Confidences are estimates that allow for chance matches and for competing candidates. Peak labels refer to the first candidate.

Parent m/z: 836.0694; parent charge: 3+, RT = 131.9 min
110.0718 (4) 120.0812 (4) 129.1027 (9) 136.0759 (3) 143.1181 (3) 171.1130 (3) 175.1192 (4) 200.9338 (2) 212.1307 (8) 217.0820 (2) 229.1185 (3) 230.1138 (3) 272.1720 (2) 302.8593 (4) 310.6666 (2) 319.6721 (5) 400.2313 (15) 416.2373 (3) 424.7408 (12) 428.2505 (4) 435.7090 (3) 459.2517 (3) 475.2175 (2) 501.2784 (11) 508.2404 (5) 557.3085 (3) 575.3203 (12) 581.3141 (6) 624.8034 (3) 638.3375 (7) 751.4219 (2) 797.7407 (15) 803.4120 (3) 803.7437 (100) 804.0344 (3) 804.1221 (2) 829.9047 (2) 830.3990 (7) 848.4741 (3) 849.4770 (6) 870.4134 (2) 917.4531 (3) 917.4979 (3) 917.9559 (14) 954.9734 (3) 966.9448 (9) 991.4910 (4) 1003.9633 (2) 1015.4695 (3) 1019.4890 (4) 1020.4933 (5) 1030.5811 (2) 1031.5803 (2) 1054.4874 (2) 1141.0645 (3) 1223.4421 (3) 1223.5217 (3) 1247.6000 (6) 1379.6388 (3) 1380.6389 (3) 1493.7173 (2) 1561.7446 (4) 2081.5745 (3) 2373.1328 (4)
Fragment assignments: y_1 (175.1192); y_3 (400.2313); y_4 (501.2784); y_5 (638.3375); y_5 2+ (319.6721); y_6 (751.4219); y_7 (848.4741); y_7 2+ (424.7408); y_8 (1015.4695); y_8 2+ (508.2404); b_4 (428.2505); b_5 (575.3203); b_7 (803.4120); b_9 (1019.4890); b_11 (1247.6000); y_5-H2O 2+ (310.6666); y_8-H3PO4 (917.4979); y_8-H3PO4 2+ (459.2517); y_9-H3PO4 (1030.5811); y_10-H3PO4 2+ (581.3141); y_16-H3PO4 2+ (917.4531); b_5-H2O (557.3085); a_9 (991.4910); precursor-NH3 3+ (830.3990); immonium H (110.0718); immonium F (120.0812); b_9 M+1 (1020.4933); y_9-H3PO4 M+1 (1031.5803)
Suggested sequence: KGLEFPMTDLDMLS[Phospho]PIHTPQR
Estimated probability: 0.99
Chemical formula: C107H173N28O35PS2
Precursor mass error: +2.7 ppm
Bonds covered: 12 of 20
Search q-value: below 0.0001
Species: Homo sapiens
Neutral mass: 2505.186 Da
Order taken from the database: K1-E4, P6-M7, T8-D9, L10-D11, M12-L13, P19-Q20

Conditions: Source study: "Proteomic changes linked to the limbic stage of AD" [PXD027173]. Derived from Homo sapiens. Sample conditions: material: brain tissue, entorhinal cortex; clinical group: Alzheimer's disease (Braak stage III-IV); extract: Fe(III)-IMAC phosphopeptide enrichment. Cleaved with trypsin. How were the spectra acquired? On Q Exactive HF, using HCD.